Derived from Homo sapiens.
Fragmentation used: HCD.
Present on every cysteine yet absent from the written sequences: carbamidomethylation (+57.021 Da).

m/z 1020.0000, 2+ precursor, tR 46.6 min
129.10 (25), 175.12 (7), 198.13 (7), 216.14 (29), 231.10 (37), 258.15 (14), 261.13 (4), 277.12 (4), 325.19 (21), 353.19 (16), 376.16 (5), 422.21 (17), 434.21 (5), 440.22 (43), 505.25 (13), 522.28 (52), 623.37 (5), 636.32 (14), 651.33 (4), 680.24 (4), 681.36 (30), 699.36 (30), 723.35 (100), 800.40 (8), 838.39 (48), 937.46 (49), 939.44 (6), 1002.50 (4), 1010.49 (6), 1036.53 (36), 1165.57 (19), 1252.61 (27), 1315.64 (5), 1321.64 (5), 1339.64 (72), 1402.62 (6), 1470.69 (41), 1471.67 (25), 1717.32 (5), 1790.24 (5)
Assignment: [Acetyl]-RIEKMSSEVVDSNPYSR [90%]
Modified residues: acetylation on the N-terminus; Error: +3.2 ppm; Matched intensity: 52%; Bonds covered: 10 of 16; Protein match: Ubiquitin-like modifier-activating enzyme 5 (UBA5, Q9GZZ9); Order not fixed by the main ion series: R1-M5, P14-S16
Annotated peaks: y(1) = 175.12 | internal KMSS = 434.21 | y(4)-NH3 = 505.25 | y(4) = 522.28 | y(5) = 636.32 | y(6) = 723.35 | y(7) = 838.39 | y(8) = 937.46 | y(9) = 1036.53 | y(10) = 1165.57 | y(11) = 1252.61 | y(12) = 1339.64